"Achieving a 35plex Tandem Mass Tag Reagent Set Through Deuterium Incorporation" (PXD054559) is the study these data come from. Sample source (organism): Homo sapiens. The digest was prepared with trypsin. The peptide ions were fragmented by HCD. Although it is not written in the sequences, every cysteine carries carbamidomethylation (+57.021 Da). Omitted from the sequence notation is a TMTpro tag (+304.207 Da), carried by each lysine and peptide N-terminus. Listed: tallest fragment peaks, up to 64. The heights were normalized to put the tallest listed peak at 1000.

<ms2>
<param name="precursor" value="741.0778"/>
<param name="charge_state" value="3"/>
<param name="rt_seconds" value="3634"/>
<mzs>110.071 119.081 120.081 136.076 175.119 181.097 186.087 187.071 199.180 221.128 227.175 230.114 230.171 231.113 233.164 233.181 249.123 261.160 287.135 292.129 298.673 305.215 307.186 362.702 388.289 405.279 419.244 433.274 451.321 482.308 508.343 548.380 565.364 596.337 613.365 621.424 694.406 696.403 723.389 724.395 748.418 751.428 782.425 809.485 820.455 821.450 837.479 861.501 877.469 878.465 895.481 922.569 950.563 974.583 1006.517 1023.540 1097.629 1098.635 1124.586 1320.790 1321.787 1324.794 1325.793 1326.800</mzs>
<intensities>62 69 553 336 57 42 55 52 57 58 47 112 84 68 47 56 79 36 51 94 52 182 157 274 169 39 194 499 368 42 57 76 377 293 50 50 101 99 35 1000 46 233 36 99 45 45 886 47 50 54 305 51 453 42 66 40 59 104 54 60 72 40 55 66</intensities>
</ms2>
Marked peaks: 120.081: Imm-F, 136.076: Imm-Y, 186.087: internal-QG, 187.071: internal-GE, 199.180: internal-LL-CO, 221.128: internal-FT-CO, 227.175: internal-LL, 230.114: internal-TQ, 231.113: internal-FT-H2O, 233.164: internal-LF-CO, 249.123: internal-FT, 261.160: internal-LF, 287.135: internal-TQG, 292.129: internal-YQ, 305.215: whole tag, 405.279: a1, 433.274: b1, 451.321: y1, 565.364: y2, 596.337: b2, 694.406: y3, 696.403: a3, 724.395: b3, 751.428: y4, 809.485: a4, 820.455: b4-NH3, 837.479: b4, 877.469: y6-H2O, 878.465: y6-H2O 13C, 895.481: y6, 922.569: a5, 950.563: b5, 1006.517: y7-NH3, 1023.540: y7, 1097.629: b6, 1124.586: y8
Candidates: {"QYQLLFTQGSGENK": "99%"}
Modified residues: only the fixed ones; Formula: C87[13C]14H159N21[15N]4O30; Calculated mass: 2220.2036 Da; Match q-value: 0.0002; From protein: Signal peptide peptidase (HM13, Q8TCT9); Organism: Homo sapiens; Residues whose order the peaks leave open: G9-S10